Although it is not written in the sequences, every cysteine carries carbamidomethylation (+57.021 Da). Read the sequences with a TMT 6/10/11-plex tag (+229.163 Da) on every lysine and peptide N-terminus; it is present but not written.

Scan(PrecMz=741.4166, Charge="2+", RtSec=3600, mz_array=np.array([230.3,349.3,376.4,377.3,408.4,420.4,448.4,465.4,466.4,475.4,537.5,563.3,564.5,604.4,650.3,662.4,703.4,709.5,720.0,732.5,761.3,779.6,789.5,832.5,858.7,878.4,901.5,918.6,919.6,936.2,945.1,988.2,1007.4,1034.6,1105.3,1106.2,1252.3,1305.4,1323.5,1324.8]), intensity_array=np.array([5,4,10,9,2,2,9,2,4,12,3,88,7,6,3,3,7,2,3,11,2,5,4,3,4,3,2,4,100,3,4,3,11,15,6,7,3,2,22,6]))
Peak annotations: y1 (376.4) | y2 (475.4) | y3 (604.4) | y4 (703.4) | y5 (832.5) | y6 (919.6) | y7 (1034.6) | b2 (448.4) | b3 (563.3) | b4 (650.3) | b5 (779.6) | b6 (878.4) | b7 (1007.4) | y6-18 (901.5) | b5-18 (761.3) | a1 (349.3) | a2 (420.4) | precursor-18(2+) (732.5) | b3 iso1 (564.5)
Peptide: FAN[Deamidated]SEVEVK
ID confidence: 99%
Modifications: deamidation on N3 | Chemical formula: C61[13C]8H110N12[15N]2O21 | Monoisotopic mass: 1480.8179 Da | Precursor error: +0.5 ppm | Cleavages seen: 7 of 8 | Observed mass: 1480.819 Da | Order not fixed by the main ion series: F1-A2

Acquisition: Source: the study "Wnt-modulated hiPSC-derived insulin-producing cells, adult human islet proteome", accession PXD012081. Organism of origin: Homo sapiens. Experimental condition: run type: fraction series; material: hiPSC-derived pancreatic endocrine cells and adult pancreatic islets (mixed in TMT pool); extract: basic pH reversed-phase peptide fraction. Peptides were generated by digestion with trypsin. Note that the data were acquired on Orbitrap Fusion with CID fragmentation. Fragment m/z values are accurate only to about 0.5.